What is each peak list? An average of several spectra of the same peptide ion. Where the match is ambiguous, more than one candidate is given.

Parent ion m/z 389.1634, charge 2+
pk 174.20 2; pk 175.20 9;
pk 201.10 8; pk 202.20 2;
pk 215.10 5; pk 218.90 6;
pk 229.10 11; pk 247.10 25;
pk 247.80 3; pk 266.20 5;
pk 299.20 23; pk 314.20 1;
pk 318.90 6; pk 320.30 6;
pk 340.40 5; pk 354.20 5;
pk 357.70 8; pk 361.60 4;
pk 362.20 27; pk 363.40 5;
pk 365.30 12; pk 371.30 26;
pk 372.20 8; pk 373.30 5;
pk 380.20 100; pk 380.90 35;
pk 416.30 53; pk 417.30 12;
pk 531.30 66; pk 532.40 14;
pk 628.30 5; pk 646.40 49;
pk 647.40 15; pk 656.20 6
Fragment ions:
* 175.20 = y1
* 215.10 = y2-NH3
* 229.10 = b2-H2O
* 247.10 = b2
* 266.20 = y5++
* 362.20 = b3
* 363.40 = b3 isotope
* 380.20 = parent-H2O++
* 416.30 = y4
* 417.30 = y4 isotope
* 531.30 = y5
* 532.40 = y5 isotope
* 628.30 = y6-H2O
* 646.40 = y6
* 647.40 = y6 isotope
Shortlist:
1) MDDPSGR (confident, 99%)
Elemental formula: C29H48N10O13S | Monoisotopic mass: 776.3123 Da | Explained intensity: 70% | Bonds covered: 4 of 6 | From protein: Asparagine synthetase B [glutamine-hydrolyzing] (asnB, P22106) | Protein positions: 538-544 | Organism: Escherichia coli

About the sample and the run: Organism: Escherichia coli. The peptide ions were fragmented by CID. Fragments were measured at unit resolution, so match them within 0.5 m/z.